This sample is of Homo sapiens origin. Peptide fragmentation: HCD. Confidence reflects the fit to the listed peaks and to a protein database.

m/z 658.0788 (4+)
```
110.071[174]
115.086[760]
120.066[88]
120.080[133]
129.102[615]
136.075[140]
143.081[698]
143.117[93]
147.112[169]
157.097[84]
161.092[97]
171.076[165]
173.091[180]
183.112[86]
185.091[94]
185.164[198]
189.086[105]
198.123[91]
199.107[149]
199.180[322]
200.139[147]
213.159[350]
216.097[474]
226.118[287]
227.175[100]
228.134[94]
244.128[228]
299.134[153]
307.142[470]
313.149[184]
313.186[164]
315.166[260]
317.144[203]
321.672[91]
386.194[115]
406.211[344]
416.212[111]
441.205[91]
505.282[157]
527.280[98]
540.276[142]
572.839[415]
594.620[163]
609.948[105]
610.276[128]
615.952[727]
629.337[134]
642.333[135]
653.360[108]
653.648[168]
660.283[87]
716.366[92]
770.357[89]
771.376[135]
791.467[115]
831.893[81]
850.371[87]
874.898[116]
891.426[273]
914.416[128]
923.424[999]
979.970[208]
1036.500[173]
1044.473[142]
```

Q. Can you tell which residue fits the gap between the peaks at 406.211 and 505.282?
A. Here the gap is 99.071, a match for valine (V) with its residue mass of 99.068.

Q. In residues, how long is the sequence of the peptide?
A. It contains 24 residues.

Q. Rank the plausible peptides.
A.
1. AATSQVLLPSKDVM[Oxidation]QGTDEHVVC[Carbamidomethyl]K - 0.99

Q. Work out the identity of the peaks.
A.
110.071  immonium H
115.086  a2
129.102  y1-H2O
143.081  b2
147.112  y1
157.097  internal PS-CO
161.092  internal TS-CO
171.076  internal TS-H2O
173.091  internal AT
185.091  internal PS
185.164  internal VL-CO
189.086  internal TS
199.180  internal LL-CO
200.139  internal QV-CO
213.159  internal VL
216.097  internal SQ
226.118  b3-H2O
227.175  internal LL
228.134  internal QV
244.128  b3
299.134  internal TSQ-H2O
307.142  y2
313.149  b4-H2O
313.186  internal PSK
315.166  internal SQV
317.144  internal TSQ
321.672  y5++
386.194  y6++
406.211  y3
416.212  internal TSQV
441.205  b5-H2O
505.282  y4
527.280  internal PSKDV
540.276  b6-H2O
615.952  y16+++
642.333  y5
653.360  b7-H2O
653.648  y17+++
660.283  y11++
771.376  y6
874.898  y15++
891.426  y16-CH4SO++
914.416  y16-H2O++
923.424  y16++
979.970  y17++
1036.500  y18++
1044.473  y9

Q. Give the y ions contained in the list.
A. y1, y2, y3, y4, y5, y6, y9, y11, y15, y16, y17 and y18.

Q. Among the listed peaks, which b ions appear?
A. b2 and b3.

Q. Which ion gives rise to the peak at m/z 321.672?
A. The ion observed at m/z 321.672 is y5++. It represents the last 5 residues (HVVCK), charge 2+.

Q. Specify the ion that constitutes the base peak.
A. Ion: y16++. m/z: 923.424. Corresponds to the last 16 residues (PSKDVMQGTDEHVVCK), charge 2+.